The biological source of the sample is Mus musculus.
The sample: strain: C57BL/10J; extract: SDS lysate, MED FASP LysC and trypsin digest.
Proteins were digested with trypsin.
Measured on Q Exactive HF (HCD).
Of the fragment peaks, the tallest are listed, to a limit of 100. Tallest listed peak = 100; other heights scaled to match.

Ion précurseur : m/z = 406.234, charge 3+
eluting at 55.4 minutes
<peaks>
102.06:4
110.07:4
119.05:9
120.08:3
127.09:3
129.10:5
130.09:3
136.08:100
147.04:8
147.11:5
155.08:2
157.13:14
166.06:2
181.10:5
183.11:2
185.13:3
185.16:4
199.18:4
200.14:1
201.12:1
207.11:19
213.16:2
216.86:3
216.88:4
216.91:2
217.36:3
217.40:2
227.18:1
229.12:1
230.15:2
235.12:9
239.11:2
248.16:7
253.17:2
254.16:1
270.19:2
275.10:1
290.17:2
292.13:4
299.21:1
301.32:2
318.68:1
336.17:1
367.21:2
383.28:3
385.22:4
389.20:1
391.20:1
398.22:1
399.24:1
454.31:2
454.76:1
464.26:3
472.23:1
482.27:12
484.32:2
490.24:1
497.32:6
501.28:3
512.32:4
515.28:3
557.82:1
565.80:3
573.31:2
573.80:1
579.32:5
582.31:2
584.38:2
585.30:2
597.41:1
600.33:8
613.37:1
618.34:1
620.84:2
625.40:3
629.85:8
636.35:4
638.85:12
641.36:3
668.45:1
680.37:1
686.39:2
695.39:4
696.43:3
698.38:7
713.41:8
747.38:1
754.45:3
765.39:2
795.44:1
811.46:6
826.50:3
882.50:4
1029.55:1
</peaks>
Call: YQVLLCPRPK 0.99
Monoisotopic mass: 1215.6798 Da; Explained intensity: 34%; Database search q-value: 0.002; Protein: Protein OSCP1 (Oscp1, Q8BHW2); Position in protein: 100-109; Neutral mass: 1215.680 Da; Order not shown by the fragments: Y1-Q2, P7-P9
Peak identities:
m/z 136.08: Imm-Y
m/z 600.33: y5
m/z 713.41: y6
m/z 497.32: y4
m/z 147.11: y1
m/z 129.10: y1-H2O
m/z 292.13: b2
m/z 130.09: y1-NH3
m/z 826.50: y7
m/z 275.10: b2-NH3
m/z 391.20: b3
Another precursor seems to contribute: YALLRLEEGPPHTK, charge 4, m/z 406.73; its peaks: y2 248.16, y3 385.22, y4 482.27, y5 579.32, y6 636.35, y7 765.39